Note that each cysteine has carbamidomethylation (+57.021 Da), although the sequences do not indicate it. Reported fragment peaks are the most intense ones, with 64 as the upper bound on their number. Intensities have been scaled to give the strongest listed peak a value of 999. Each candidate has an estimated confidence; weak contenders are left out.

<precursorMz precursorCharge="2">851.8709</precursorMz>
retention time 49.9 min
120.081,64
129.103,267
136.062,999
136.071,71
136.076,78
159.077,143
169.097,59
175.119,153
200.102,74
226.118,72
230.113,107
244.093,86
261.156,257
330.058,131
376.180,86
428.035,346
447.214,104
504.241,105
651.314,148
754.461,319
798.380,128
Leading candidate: TGAQDGDM(+15.99)IFFGADNK (99%)
Modified residues: oxidation on M8; Calculated monoisotopic mass: 1701.7305 Da; Mass error: -1.9 ppm; Bond coverage: 8 of 15; Protein match: Aspartate--tRNA ligase (aspS, A6TB35); Protein positions: 384-399; Order not shown by the fragments: T1-G2, Q4-I9, N15-K16
Identified fragments:
261.156 → y2+ +NK
376.180 → y3+ +D
447.214 → y4+ +A
504.241 → y5+ +G
651.314 → y6+ +F
798.380 → y7+ +F
159.077 → b2+ +TG
230.113 → b3+ +A
129.103 → y1-H2O+
244.093 → int(GAD)
120.081 → immonium F

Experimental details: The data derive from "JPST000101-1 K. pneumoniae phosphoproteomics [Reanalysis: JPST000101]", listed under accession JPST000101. Sample organism: Klebsiella pneumoniae. Sample details: extract: phosphopeptide enrichment. Digestion: trypsin. Instrument = TripleTOF 5600.